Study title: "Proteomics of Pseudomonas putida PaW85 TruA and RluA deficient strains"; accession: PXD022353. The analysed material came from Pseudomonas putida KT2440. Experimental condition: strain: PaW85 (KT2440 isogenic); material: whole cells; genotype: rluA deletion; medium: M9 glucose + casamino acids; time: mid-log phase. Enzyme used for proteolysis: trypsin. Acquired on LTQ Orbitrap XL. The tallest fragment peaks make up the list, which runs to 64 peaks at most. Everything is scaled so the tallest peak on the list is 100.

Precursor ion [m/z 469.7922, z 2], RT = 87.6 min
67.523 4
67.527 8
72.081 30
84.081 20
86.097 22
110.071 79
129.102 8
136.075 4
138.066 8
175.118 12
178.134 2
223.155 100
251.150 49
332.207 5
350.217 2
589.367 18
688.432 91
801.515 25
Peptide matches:
* HIVTLLSR	99%
Chemical formula: C42H75N13O11
Intensity explained: 89%
Bonds covered: 4 of 7
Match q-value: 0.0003
Residues the ladder does not order: T4-S7
Peak identities:
- 223.155: a2
- 688.432: y6
- 110.071: imm(H)
- 251.150: b2
- 72.081: imm(V)
- 801.515: y7
- 86.097: imm(L/I)
- 589.367: y5
- 175.118: y1
- 332.207: b3-18
- 350.217: b3